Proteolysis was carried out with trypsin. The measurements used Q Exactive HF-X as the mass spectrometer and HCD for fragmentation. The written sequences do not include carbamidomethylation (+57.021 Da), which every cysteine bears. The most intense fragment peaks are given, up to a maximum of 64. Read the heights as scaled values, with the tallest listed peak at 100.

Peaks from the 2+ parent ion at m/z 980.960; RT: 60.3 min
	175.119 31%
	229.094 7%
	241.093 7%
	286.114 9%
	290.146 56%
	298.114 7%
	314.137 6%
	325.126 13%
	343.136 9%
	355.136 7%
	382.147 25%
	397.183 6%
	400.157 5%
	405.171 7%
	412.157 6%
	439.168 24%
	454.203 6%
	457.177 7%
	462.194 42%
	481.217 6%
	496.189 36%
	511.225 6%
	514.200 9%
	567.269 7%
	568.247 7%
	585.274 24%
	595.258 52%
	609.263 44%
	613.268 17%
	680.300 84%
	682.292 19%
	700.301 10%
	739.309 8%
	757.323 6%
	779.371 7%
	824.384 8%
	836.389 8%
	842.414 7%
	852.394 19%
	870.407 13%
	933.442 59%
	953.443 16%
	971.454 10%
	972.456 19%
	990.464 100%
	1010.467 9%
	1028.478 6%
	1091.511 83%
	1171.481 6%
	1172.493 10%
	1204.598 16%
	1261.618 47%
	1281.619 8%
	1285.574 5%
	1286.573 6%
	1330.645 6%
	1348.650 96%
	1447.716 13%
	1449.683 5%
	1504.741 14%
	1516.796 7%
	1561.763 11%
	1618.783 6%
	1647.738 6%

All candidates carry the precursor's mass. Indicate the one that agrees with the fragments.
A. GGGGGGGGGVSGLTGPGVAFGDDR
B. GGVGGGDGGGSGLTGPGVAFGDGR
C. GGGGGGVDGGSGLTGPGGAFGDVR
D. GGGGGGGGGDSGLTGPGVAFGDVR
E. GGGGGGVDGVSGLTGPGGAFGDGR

The peptide is GGGGGGGGGVSGLTGPGVAFGDDR (A). Matches (b and y ions) = 31 for A, 1 for B, 5 for C, 11 for D and 5 for E.

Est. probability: 99%
Fragment annotation: 175.119: y1, 290.146: y2, 405.171: y3, 462.194: y4, 609.263: y5, 680.300: y6, 779.371: y7, 836.389: y8, 933.442: y9, 990.464: y10, 1091.511: y11, 1204.598: y12, 1261.618: y13, 1348.650: y14, 1447.716: y15, 1504.741: y16, 1561.763: y17, 1618.783: y18, 229.094: b4, 286.114: b5, 343.136: b6, 400.157: b7, 457.177: b8, 514.200: b9, 613.268: b10, 700.301: b11, 757.323: b12, 870.407: b13, 971.454: b14, 1028.478: b15, 1281.619: b18, 1330.645: y14-H2O, 325.126: b6-H2O, 382.147: b7-H2O, 439.168: b8-H2O, 496.189: b9-H2O, 595.258: b10-H2O, 682.292: b11-H2O, 739.309: b12-H2O, 852.394: b13-H2O, 953.443: b14-H2O, 1010.467: b15-H2O, 585.274: a10, 842.414: a13